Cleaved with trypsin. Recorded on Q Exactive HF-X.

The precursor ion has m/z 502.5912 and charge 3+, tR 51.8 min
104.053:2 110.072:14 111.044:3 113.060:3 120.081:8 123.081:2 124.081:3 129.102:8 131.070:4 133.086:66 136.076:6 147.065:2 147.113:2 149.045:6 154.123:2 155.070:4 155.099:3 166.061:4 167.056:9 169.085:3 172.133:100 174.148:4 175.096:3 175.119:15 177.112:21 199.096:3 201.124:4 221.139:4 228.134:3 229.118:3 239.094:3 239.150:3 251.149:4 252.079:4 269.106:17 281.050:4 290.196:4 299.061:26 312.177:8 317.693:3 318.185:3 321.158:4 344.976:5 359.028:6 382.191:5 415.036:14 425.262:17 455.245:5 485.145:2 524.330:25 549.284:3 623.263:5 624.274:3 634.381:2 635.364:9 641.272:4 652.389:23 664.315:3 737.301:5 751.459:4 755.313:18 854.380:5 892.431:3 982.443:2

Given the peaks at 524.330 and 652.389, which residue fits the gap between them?
The distance between the peaks is 128.059, which fits the residue mass of glutamine (Q), 128.059.

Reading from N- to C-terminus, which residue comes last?
Arginine, i.e. R.

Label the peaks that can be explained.
y1 (175.119) | y2 (312.177) | y3 (425.262) | y4 (524.330) | y5 (652.389) | y6 (751.459) | b2 (269.106) | b3 (382.191) | b6 (641.272) | b7 (755.313) | b8 (854.380) | b9 (982.443) | y5-NH3 (635.364) | y5-NH3(2+) (318.185) | b6-H2O (623.263) | b7-H2O (737.301) | imm. M (104.053) | imm. H (110.072)

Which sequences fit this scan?
MHLN(deam)GSNVQVLHR
ID confidence: fairly confident, 95%
Could also be: none close